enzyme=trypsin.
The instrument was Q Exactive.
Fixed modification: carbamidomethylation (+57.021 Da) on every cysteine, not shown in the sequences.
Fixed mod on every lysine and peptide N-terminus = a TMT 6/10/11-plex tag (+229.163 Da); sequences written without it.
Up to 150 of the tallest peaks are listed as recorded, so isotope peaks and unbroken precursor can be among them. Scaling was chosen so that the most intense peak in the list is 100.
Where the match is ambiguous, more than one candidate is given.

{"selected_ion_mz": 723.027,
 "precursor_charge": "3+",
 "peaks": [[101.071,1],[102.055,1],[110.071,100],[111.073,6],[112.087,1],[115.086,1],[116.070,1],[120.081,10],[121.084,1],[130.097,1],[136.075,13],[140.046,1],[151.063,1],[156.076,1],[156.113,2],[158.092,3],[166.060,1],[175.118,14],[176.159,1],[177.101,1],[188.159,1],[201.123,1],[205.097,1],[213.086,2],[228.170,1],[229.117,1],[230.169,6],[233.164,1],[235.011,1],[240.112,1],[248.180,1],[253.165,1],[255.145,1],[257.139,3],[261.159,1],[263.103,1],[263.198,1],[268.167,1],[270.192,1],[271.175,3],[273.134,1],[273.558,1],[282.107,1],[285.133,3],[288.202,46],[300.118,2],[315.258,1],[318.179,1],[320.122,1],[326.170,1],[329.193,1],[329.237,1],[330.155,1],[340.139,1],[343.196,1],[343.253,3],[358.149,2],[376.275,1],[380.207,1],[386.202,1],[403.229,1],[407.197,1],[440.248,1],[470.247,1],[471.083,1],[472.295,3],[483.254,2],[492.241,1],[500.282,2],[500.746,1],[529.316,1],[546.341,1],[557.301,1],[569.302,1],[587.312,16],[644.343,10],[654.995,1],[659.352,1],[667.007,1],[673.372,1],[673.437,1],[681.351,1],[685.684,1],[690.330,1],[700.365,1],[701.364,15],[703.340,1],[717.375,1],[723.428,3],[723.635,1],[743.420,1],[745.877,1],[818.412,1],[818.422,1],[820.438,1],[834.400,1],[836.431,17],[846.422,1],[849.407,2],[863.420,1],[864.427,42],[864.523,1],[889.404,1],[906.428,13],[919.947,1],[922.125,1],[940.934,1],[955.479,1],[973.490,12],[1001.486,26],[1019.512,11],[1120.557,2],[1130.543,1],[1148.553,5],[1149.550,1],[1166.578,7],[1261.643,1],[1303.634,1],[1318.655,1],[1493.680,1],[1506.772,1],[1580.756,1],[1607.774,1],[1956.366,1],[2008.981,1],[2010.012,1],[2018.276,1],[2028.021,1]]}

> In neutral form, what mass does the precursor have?
Evaluating 3 × (m/z − 1.00728) gives 2166.059 Da.

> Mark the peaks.
102.06: imm(E)
110.07: imm(H)
111.07: imm(H) M+1
112.09: imm(R-NH3)
120.08: imm(F)
121.08: imm(F) M+1
136.08: imm(Y)
158.09: y1-NH3
175.12: y1
177.10: internal-GF-CO
201.12: internal-DL-CO
205.10: internal-GF
213.09: internal-PD
229.12: internal-DL
230.17: tag ion
233.16: internal-FL-CO
257.14: internal-HF-CO
261.16: internal-FL
263.10: internal-FD
270.19: y2-H2O
271.18: y2-NH3
282.11: internal-DSP-H2O
285.13: internal-HF
288.20: y2
300.12: internal-DSP
315.26: a1
318.18: internal-FLG
320.12: internal-GFD
326.17: internal-PDL
343.25: b1
358.15: internal-GYH
386.20: y3-NH3
403.23: y3
472.30: b2
483.25: y4-NH3
492.24: b7-H2O++
500.28: y4
529.32: b3
569.30: y5-H2O
587.31: y5
644.34: b4
673.37: a5
701.36: b5
834.40: b13++
836.43: a6
846.42: b6-H2O
849.41: y7
864.43: b6
889.40: y8-NH3
906.43: y8
973.49: a7
1001.49: b7
1019.51: y9
1120.56: a8
1130.54: b8-H2O
1148.55: b8
1149.55: b8 M+1
1166.58: y10
1261.64: b9
1303.63: y11
1318.66: b10
1580.76: b12

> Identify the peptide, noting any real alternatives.
- LEGDGYHFLGFDSPDLR [0.99]